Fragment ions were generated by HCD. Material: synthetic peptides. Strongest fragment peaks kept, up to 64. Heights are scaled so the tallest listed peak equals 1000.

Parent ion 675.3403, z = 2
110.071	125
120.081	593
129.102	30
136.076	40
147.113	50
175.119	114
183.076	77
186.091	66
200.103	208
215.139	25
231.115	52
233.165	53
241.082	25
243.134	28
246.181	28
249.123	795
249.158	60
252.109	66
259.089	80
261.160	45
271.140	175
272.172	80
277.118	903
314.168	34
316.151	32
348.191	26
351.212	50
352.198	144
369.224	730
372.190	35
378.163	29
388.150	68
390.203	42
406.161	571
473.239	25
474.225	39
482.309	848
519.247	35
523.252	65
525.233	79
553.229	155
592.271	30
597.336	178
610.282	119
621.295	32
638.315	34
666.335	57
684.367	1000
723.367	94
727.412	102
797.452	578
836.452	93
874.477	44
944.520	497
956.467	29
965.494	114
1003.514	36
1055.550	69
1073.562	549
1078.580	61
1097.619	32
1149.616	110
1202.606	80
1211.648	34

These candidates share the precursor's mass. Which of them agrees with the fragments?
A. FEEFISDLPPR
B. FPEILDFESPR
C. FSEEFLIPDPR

A, peptide FEEFISDLPPR. b and y ions matched to peaks: 13 for A, 3 for B and 4 for C.

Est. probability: 0.99
Assignments:
immonium F	120.081
y1	175.119
FI-28 internal	233.165
a2	249.123
FI internal	261.160
y2	272.172
b2	277.118
ISD internal	316.151
FIS internal	348.191
y3-18	351.212
y3-17	352.198
y3	369.224
EFI-18 internal	372.190
a3	378.163
b3-18	388.150
EFI internal	390.203
b3	406.161
y4	482.309
EEFI internal	519.247
a4	525.233
b4	553.229
y5	597.336
precursor-18^2	666.335
y6	684.367
y7	797.452
y8	944.520
y9-18	1055.550
y9	1073.562
y10	1202.606